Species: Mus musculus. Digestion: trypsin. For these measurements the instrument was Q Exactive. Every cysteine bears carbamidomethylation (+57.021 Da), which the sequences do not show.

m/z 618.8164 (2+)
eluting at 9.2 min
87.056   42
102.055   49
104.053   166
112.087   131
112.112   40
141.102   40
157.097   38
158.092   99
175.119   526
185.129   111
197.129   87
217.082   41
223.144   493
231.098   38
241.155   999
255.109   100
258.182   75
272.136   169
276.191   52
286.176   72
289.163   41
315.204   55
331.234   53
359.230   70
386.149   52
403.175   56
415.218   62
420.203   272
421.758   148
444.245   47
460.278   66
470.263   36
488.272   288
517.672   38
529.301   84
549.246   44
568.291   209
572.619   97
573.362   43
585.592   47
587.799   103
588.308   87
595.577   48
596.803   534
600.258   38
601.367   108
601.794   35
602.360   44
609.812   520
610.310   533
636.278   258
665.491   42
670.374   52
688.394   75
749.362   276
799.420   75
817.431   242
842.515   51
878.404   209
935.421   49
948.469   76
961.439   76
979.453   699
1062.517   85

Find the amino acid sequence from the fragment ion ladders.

Precursor record: m/z 618.8164 | charge 2+ | neutral mass 1235.618 Da.

Beginning at water plus a proton (19.018), read the y ions from the C-terminus:
y1 175.119: +156.101 = R
y2 289.163: +114.044 = N
y3 420.203: +131.040 = M
y4 549.246: +129.043 = E
y5 636.278: +87.032 = S
y6 749.362: +113.084 = L/I
y7 878.404: +129.042 = E
y8 979.453: +101.049 = T
MH+ exceeds the last y ion by 257.17, corresponding to residues left unassigned

b series from the N-terminal end, starting value H+ (1.007):
b(n) 258.182: +257.175 = residues left unassigned
b(n) 359.230: +101.048 = T
b(n) 488.272: +129.042 = E
b(n) 688.394: +200.122 = a gap that may be L/I + S, or T + V (this step gives no order)
b(n) 817.431: +129.037 = E
b(n) 948.469: +131.038 = M
b(n) 1062.517: +114.048 = N
How far from the last b ion to MH+ minus water? 156.10 = R

Result: (257.175 Da)TELSEMNR, incomplete where a mass is shown. Mass does not tell L from I, so L stands for either.

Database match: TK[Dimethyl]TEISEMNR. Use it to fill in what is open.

257.175 = TK[Dimethyl] (calculated 257.174)
The peptide's calculated mass is 1235.618 Da.

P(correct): 90%
Ions assigned:
87.056: imm. N
102.055: imm. E
104.053: imm. M
112.087: imm. R-NH3
158.092: y1-NH3
175.119: y1
217.082: internal-SE
231.098: internal-TE
241.155: b2-NH3
258.182: b2
272.136: y2-NH3
289.163: y2
331.234: a3
359.230: b3
403.175: y3-NH3
420.203: y3
460.278: a4
470.263: b4-H2O
488.272: b4
549.246: y4
568.291: y9++
609.812: parent-H2O++
610.310: parent-NH3++
636.278: y5
670.374: b6-H2O
688.394: b6
749.362: y6
799.420: b7-H2O
817.431: b7
878.404: y7
948.469: b8
961.439: y8-H2O
979.453: y8
1062.517: b9